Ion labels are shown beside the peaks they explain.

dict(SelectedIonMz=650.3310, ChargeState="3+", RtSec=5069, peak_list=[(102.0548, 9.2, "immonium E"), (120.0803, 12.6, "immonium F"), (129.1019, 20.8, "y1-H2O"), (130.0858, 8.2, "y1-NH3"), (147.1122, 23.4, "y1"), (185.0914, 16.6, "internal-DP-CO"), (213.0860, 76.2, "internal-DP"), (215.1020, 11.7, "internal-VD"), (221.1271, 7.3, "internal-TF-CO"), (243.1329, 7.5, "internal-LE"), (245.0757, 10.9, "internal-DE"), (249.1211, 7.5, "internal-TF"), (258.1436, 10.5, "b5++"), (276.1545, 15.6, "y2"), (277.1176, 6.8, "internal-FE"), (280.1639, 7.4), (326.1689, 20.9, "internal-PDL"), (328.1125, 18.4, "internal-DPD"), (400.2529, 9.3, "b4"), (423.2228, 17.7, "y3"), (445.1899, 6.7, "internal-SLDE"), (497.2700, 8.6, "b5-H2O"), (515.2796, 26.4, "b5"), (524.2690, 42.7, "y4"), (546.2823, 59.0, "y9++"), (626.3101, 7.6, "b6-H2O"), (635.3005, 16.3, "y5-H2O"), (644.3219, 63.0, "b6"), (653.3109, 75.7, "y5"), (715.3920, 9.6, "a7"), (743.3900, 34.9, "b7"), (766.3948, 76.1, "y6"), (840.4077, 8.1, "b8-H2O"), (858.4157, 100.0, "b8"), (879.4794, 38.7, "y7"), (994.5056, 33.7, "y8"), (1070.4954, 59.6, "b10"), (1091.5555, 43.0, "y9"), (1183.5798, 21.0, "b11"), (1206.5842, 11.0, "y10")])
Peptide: KASLDEVDPDLLETFEK [99%]
Elemental formula: C86H137N19O32 | Calculated mass: 1947.9677 Da | Bond coverage: 13 of 16 | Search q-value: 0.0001 | Species: Marchantia polymorpha | Neutral mass: 1947.971 Da | Residues the ladder does not order: K1-L4

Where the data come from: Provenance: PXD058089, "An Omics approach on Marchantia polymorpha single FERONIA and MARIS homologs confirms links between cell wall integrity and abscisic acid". Sample: Marchantia polymorpha. The sample: run type: fraction series; material: thallus with rhizoids; pooled conditions: Tak-1, Tak-2, Mpfer-1, Mpmri-1; extract: strong cation exchange fractionation; fraction: SCX fraction 6. Protease for the digest: trypsin. The peptide ions were fragmented by HCD; the mass spectrometer was Q Exactive Plus.